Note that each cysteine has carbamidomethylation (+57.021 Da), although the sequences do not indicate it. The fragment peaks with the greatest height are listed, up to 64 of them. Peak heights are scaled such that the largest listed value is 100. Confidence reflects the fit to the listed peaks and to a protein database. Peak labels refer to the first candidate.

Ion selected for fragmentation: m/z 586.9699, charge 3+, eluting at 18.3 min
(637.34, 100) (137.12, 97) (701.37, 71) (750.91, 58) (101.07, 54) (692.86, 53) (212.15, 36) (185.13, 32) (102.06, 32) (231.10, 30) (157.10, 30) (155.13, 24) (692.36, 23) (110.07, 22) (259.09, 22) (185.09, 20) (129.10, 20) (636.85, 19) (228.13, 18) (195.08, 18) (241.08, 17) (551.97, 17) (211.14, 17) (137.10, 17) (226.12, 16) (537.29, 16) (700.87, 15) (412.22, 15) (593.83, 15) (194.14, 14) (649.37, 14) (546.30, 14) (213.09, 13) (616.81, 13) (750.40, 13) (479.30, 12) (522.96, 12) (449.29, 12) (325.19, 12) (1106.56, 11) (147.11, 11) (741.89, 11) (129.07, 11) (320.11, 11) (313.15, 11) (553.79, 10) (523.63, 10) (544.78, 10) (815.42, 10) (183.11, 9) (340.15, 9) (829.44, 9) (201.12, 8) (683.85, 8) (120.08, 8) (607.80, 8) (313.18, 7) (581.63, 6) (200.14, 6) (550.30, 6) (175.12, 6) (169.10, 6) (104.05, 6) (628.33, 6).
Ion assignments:
| m/z | ion |
|---|---|
| 185.13 | y1 |
| 313.18 | y2 |
| 157.10 | y2^2 |
| 449.29 | y3 |
| 649.37 | y5 |
| 325.19 | y5^2 |
| 537.29 | y8^2 |
| 593.83 | y9^2 |
| 637.34 | y10^2 |
| 701.37 | y11^2 |
| 750.91 | y12^2 |
| 815.42 | y13^2 |
| 259.09 | b2 |
| 628.33 | y10-H2O^2 |
| 692.36 | y11-H2O^2 |
| 692.86 | y11-NH3^2 |
| 741.89 | y12-H2O^2 |
| 241.08 | b2-H2O |
| 340.15 | b3-H2O |
| 102.06 | a1 |
| 231.10 | a2 |
| 183.11 | internal SL-H2O |
| 200.14 | internal VQ-CO |
| 201.12 | internal SL |
| 228.13 | internal VQ |
| 101.07 | Q immonium |
Putative peptide: EEVQSLR(+10.01)EEAEK(+8.01)QR(+10.01)
Estimated confidence: almost certain
Modified residues: a heavy SILAC label on R7, a heavy SILAC label on K12 and a heavy SILAC label on R14
Formula: C52[13C]18H119N13[15N]10O28
Monoisotopic mass: 1757.8902 Da
Backbone bonds with an ion: 10 of 13
From protein: Nuclear mitotic apparatus protein 1 (NUMA1, Q14980)
Residues: 1292-1305
Species: Homo sapiens
Precursor neutral mass: 1757.888 Da

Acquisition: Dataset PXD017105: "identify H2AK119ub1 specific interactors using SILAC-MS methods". Organism of origin: Homo sapiens. Proteins were proteolysed with trypsin. Fragmentation by HCD; spectra measured on Q Exactive.